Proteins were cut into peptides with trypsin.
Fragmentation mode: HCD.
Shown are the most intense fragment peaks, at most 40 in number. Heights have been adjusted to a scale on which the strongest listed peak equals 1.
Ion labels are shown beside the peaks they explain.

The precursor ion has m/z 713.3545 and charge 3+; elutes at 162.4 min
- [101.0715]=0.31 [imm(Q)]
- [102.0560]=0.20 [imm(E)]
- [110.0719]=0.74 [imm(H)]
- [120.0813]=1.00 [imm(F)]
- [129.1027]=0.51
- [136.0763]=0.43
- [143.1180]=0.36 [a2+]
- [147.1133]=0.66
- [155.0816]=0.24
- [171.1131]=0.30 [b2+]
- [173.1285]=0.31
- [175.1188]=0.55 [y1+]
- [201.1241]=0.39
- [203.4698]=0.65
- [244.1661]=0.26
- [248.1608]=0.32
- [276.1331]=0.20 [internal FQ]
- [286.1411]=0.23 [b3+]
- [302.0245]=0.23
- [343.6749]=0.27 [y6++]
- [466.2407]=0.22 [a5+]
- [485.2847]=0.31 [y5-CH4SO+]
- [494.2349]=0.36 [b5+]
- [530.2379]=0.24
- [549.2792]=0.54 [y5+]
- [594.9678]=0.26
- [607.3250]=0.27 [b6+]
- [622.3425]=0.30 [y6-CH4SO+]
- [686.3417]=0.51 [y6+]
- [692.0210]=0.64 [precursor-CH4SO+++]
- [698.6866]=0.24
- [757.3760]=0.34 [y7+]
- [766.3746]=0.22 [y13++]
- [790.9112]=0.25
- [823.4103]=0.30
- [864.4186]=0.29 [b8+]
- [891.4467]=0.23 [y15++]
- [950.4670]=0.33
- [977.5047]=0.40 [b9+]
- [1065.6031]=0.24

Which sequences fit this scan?
GLDAHLEQIFQEAHGM[Oxidation]VAR (almost certain)